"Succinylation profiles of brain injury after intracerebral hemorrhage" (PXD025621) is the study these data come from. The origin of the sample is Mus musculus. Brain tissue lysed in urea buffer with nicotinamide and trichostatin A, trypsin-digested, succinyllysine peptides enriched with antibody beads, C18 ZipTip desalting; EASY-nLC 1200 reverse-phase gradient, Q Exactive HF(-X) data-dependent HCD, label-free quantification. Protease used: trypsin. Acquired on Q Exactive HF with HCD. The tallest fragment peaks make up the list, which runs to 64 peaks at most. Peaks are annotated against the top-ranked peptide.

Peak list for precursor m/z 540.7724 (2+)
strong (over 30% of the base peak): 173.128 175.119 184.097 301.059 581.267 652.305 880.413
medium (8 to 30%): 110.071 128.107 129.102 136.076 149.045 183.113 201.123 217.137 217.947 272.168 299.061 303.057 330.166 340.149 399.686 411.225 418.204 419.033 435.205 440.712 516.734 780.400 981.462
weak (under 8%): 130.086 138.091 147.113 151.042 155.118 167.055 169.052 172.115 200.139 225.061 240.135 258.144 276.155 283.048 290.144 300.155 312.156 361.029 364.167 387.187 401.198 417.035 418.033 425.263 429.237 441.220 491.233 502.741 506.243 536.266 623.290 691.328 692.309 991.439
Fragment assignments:
175.12 → y1
290.14 → y2
418.20 → y3
581.27 → y4
652.31 → y5
880.41 → y6
440.71 → y6^2
981.46 → y7
491.23 → y7^2
201.12 → b2
429.24 → b3
183.11 → b2-H2O
411.23 → b3-H2O
173.13 → a2
300.16 → int(K[Succinyl]A)
312.16 → int(TK[Succinyl]-H2O)
330.17 → int(TK[Succinyl])
136.08 → Y immonium
Likeliest peptide: VTK[Succinyl]AYQDR
P(correct): 90%
Alternatives: none in contention
Chemical formula: C46H73N13O17
Theoretical neutral mass: 1079.5247 Da
Matched intensity: 45%
Backbone bonds with an ion: 7 of 7
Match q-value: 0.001
Protein: NADH dehydrogenase [ubiquinone] 1 beta subcomplex subunit 10 (Ndufb10, Q9DCS9)
Order taken from the database: none